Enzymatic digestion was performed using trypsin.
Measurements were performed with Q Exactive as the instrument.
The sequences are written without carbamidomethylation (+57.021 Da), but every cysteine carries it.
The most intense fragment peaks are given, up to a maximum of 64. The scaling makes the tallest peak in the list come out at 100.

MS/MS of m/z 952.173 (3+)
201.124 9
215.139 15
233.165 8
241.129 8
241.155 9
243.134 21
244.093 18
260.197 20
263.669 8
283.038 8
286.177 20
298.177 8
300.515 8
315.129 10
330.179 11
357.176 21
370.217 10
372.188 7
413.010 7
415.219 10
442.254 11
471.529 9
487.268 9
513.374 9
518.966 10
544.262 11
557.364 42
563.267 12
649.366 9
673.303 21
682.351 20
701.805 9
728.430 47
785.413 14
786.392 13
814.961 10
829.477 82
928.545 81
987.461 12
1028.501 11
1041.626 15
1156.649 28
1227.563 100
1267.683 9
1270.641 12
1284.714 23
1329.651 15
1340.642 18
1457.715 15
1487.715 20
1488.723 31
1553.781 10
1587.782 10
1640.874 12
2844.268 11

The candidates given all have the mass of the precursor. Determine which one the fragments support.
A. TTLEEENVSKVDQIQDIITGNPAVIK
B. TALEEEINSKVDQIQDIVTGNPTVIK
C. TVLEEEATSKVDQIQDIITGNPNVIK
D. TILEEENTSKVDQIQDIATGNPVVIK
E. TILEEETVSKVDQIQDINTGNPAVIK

Option B. Totals of matched b and y ions: 1 for A, 17 for B, 2 for C, 3 for D and 2 for E.

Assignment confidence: secure, 98%
Peak labels: 201.124 (int. VT), 215.139 (int. LE-CO), 243.134 (int. LE), 244.093 (int. DQ), 260.197 (y2), 286.177 (b3), 298.177 (int. PTV), 330.179 (int. NSK), 357.176 (int. EIN), 372.188 (int. VTGN), 415.219 (b4), 544.262 (b5), 557.364 (y5), 673.303 (b6), 728.430 (y7), 786.392 (b7), 829.477 (y8), 928.545 (y9), 987.461 (b9), 1041.626 (y10), 1156.649 (y11), 1267.683 (y12-NH3), 1284.714 (y12), 1329.651 (b12), 1457.715 (b13), 1553.781 (b14-NH3), 1640.874 (y15)